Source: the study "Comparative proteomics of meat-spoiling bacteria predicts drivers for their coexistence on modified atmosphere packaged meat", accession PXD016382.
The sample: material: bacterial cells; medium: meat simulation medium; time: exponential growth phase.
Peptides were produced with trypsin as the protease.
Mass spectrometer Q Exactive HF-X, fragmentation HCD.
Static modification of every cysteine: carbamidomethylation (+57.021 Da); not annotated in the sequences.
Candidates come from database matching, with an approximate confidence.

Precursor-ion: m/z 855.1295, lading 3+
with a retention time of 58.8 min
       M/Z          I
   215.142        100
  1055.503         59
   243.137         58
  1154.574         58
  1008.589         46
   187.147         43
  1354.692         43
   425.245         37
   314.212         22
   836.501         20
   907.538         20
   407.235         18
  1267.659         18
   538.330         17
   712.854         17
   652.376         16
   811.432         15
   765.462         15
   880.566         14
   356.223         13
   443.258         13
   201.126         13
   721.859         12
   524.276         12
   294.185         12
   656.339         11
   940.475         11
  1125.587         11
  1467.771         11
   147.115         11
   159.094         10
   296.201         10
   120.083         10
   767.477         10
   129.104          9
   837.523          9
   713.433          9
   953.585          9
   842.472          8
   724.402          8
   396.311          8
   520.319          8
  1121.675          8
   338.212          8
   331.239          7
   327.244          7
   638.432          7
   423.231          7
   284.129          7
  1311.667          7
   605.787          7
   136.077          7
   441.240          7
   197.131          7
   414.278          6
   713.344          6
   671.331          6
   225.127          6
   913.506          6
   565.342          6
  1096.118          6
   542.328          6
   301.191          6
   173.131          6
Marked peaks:
  147.115 y1+
  331.239 y3+
  565.342 y5+
  652.376 y6+
  765.462 y7+
  836.501 y8+
  907.538 y9+
  1008.589 y10+
  1121.675 y11+
  215.142 b2+
  314.212 b3+
  913.506 b8+
  1125.587 b10+
  671.331 b12++
  721.859 b13++
  129.104 y1-H2O+
  197.131 b2-H2O+
  296.201 b3-H2O+
  712.854 b13-H2O++
  713.344 b13-NH3++
  187.147 a2+
  173.131 int. LS-CO
  201.126 int. LS
  120.083 imm. F
  136.077 imm. Y
Plausible peptides:
- TLVFGH[Oxidation]KNPDTDTITAALSYAALK (65%)
- other (35%)